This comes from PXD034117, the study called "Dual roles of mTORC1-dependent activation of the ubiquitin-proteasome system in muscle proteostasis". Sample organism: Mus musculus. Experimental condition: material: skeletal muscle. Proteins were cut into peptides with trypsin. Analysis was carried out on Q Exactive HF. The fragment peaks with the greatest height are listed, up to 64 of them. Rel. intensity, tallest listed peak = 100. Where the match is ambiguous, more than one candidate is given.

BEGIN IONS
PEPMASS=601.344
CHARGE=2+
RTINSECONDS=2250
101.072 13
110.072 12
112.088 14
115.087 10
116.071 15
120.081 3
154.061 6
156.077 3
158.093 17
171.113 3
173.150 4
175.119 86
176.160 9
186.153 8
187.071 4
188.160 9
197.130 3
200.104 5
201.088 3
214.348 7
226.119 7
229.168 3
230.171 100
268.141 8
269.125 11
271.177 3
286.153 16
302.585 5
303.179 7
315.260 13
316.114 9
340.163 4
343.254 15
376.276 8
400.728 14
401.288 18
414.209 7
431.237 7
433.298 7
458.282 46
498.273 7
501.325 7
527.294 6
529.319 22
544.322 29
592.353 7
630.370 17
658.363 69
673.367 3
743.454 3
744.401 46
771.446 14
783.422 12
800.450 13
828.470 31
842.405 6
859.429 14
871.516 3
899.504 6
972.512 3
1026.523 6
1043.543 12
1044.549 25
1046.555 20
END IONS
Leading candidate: (+229.16)-LDAELGAQR 99%
Elemental formula: C48[13C]4H89N14[15N]O17; Share of listed intensity explained: 70%; Bond coverage: 8 of 8; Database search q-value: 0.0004; Protein match: Synemin (Synm, Q70IV5); Position in protein: 109-117; Taxon: Mus musculus; Measured neutral mass: 1200.673 Da; Order not fixed by the main ion series: none
Ion assignments:
ion	m/z
y1	175.119
y2	303.179
y4	431.237
y5	544.322
y6	673.367
y7	744.401
y8	859.429
b1	343.254
b2	458.282
b3	529.319
b4	658.363
b5	771.446
b6	828.470
b7	899.504
y1-NH3	158.093
y2-NH3	286.153
y4-NH3	414.209
y5-NH3	527.294
y8-NH3	842.405
a1	315.260
a3	501.325
a4	630.370
a5	743.454
a7	871.516
LG internal	171.113
DA internal	187.071
AQ internal	200.104
AE internal	201.088
DAE internal	316.114
Imm-Q	101.072
Imm-R-NH3	112.088
cleaved tag	230.171